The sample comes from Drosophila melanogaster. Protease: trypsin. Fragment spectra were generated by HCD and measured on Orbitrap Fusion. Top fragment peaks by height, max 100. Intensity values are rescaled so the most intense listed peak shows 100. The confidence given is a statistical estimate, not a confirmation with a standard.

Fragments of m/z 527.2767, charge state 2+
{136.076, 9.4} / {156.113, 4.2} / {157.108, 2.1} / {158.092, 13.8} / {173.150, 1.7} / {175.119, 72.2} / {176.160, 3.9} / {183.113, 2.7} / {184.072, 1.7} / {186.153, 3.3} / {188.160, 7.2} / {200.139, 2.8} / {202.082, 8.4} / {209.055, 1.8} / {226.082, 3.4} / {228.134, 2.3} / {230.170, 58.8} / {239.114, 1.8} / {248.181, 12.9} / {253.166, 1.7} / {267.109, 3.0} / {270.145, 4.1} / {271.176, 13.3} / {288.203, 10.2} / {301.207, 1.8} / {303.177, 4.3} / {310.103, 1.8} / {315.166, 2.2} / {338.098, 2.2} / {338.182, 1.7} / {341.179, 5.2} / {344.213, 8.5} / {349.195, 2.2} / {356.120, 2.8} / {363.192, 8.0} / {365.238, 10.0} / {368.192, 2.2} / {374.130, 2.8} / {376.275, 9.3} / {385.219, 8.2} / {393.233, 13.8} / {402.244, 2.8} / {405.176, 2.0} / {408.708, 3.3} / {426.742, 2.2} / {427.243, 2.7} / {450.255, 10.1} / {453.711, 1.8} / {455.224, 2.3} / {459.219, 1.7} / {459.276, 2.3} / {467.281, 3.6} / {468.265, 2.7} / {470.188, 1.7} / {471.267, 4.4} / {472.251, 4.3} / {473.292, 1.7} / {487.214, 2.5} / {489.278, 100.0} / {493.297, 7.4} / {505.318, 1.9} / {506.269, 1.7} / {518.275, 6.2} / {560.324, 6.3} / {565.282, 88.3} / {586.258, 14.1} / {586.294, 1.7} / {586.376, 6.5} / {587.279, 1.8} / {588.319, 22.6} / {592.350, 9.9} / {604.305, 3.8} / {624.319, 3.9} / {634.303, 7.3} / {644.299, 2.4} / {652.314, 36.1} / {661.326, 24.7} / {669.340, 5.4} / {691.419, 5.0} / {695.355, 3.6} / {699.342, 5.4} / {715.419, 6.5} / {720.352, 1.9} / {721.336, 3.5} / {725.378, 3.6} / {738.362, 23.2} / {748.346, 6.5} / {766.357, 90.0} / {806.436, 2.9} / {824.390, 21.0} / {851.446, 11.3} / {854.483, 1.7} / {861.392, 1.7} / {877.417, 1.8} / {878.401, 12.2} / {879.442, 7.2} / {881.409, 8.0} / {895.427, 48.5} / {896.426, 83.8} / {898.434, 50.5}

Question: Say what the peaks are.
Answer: y1 +R at 175.119 | y2 +I at 288.203 | y3 +N at 402.244 | y4 +S at 489.278 | y5 +D at 604.305 | y6 +G at 661.326 | b1 +[TMT6plex]-Y at 393.233 | b2 +G at 450.255 | b3 +D at 565.282 | b4 +S at 652.314 | b5 +N at 766.357 | b6 +I at 879.442 | y1-H2O at 157.108 | y1-NH3 at 158.092 | y2-NH3 at 271.176 | y3-NH3 at 385.219 | y4-H2O at 471.267 | y4-NH3 at 472.251 | y5-H2O at 586.294 | y5-NH3 at 587.279 | y6-NH3 at 644.299 | b4-H2O at 634.303 | b5-H2O at 748.346 | a1 at 365.238 | a4 at 624.319 | a5 at 738.362 | a6 at 851.446 | precursor-H2O²⁺ at 518.275 | internal SN-H2O at 184.072 | internal NI-CO at 200.139 | internal SN at 202.082 | internal NI at 228.134 | internal SNI at 315.166 | internal GDSN at 374.130 | immonium Y at 136.076 | intact tag at 230.170

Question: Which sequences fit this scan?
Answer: [TMT6plex]-YGDSNIR
How sure: 90%
Could also be: n/a

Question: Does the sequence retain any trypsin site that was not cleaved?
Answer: The peptide contains none.

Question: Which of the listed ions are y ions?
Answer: y1, y2, y3, y4, y5 and y6.

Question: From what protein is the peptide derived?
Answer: UBX domain-containing protein 4 (anon-WO0172774.24, Q9Y114), residues 625 to 631 (other genes whose proteins hold it: 1).

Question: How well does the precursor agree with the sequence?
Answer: Taking 527.2800 as the calculated m/z, the error equals -6.2 ppm.